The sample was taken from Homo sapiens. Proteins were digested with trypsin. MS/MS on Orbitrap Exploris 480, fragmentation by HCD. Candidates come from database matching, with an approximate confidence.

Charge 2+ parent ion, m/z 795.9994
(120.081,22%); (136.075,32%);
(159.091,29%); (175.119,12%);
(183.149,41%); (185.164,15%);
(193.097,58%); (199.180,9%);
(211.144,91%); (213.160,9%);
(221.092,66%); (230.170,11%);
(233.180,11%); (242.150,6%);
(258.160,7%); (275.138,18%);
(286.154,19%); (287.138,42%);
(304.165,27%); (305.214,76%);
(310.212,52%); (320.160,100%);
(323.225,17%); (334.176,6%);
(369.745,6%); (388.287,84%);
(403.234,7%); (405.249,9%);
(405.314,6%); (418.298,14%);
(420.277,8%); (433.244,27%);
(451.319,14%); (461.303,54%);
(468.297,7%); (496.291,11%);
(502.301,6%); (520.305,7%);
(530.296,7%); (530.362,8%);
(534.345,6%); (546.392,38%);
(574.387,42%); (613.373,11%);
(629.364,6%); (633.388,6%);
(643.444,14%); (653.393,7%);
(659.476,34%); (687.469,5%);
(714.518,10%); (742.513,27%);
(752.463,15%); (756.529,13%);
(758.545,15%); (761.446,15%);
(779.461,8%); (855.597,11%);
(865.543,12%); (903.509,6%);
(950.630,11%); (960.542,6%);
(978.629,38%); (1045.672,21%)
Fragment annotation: 304.17 is y2 +WV, 403.23 is y3 +V, 613.37 is y5 +PL, 1045.67 is y6 +K(tmtpro), 221.09 is b2 +GY, 320.16 is b3 +V, 433.24 is b4 +I, 978.63 is b6 +IK(tmtpro), 286.15 is y2-18, 193.10 is a2, 405.25 is a4, 950.63 is a6, 310.21 is int(PLV), 496.29 is int(PLVW), 643.44 is int(IK(tmtpro)P), 659.48 is int(IIK(tmtpro)), 742.51 is int(K(tmtpro)PLV), 756.53 is int(IIK(tmtpro)P), 758.55 is int(VIIK(tmtpro)), 136.08 is immonium Y, 159.09 is immonium W, 305.21 is intact tag
Leading candidate: GYVIIK(tmtpro)PLVWV
Confidence: high
Chemical formula: C74[13C]7H128N14[15N]2O16
Share of listed intensity explained: 49%
Cleavages seen: 7 of 10
Protein match: Serum amyloid P-component (APCS, P02743)
Precursor neutral mass: 1589.984 Da
Order not fixed by the main ion series: G1-Y2, P7-L8, W10-V11